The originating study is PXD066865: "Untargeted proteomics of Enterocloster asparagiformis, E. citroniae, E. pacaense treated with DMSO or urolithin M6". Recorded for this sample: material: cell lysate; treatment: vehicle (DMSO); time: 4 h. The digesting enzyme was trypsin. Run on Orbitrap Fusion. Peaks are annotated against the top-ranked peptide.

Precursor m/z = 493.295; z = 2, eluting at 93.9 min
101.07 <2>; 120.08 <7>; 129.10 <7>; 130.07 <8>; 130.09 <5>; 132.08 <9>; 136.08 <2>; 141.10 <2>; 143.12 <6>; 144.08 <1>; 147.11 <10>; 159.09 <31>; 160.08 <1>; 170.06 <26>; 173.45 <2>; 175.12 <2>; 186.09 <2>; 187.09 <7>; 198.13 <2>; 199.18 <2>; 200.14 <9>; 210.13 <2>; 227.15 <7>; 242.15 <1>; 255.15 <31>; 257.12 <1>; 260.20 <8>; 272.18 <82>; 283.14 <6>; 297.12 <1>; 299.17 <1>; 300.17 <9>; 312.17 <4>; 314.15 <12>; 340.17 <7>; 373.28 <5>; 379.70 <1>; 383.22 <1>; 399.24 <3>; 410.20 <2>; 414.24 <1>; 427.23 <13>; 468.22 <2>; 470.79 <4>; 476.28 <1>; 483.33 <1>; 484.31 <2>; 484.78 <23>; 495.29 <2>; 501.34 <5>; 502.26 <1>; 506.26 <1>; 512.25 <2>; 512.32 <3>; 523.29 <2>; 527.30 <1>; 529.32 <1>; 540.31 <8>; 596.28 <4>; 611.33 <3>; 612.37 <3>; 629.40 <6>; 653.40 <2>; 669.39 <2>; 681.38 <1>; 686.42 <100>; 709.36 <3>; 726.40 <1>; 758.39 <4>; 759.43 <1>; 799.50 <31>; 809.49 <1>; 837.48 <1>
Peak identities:
ion	m/z
imm. Q	101.07
y1-H2O	129.10
y1-NH3	130.09
y1	147.11
imm. W	159.09
GQ internal	186.09
QI internal	242.15
QQ internal	257.12
y2	260.20
a2	272.18
IGQ internal	299.17
b2	300.17
GQQ internal	314.15
y3	373.28
IGQQ internal	427.23
b4-NH3	468.22
y4-H2O	483.33
y4-NH3	484.31
prec-NH3^2	484.78
y4	501.34
b5-NH3	596.28
y5-NH3	612.37
y5	629.40
y6-NH3	669.39
y6	686.42
b6-NH3	709.36
b6	726.40
y7	799.50
Likeliest peptide: WIGQQILK (99%)
Theoretical neutral mass: 984.5757 Da
Intensity explained: 66%
Backbone bonds with an ion: 7 of 7
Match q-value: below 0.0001
From protein: Phosphoglucomutase (CLOSTASPAR_06745, C0DBT8)
Taxon: [Clostridium] asparagiforme
Residues whose order the peaks leave open: none